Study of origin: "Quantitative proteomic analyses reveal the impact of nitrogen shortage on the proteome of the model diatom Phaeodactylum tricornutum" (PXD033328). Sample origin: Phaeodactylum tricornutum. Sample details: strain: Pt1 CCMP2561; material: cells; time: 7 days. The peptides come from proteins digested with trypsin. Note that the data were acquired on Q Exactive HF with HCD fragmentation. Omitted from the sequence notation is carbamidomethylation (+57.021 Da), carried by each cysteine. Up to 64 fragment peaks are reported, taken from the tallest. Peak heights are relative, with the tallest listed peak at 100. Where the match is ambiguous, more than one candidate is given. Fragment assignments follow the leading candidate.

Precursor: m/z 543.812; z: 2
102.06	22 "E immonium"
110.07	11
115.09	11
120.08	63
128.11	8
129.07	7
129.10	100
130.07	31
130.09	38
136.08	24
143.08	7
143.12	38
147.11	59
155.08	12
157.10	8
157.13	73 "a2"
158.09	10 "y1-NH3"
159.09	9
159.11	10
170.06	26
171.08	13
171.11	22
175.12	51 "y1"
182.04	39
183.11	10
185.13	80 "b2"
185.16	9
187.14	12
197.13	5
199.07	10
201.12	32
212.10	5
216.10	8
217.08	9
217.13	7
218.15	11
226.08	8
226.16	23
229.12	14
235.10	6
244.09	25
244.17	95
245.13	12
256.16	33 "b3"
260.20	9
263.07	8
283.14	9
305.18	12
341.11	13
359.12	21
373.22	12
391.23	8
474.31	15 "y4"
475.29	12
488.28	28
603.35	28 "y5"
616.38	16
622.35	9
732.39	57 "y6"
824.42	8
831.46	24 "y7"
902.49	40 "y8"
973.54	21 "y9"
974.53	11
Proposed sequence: LAAVEETVVR (99%)
Bonds covered: 7 of 9
Protein: Uncharacterized protein (PTTT1_LOCUS29777, A0A8J9TPZ3)
Taxon: Phaeodactylum tricornutum
Neutral mass: 1085.609 Da
Order taken from the database: T7-V9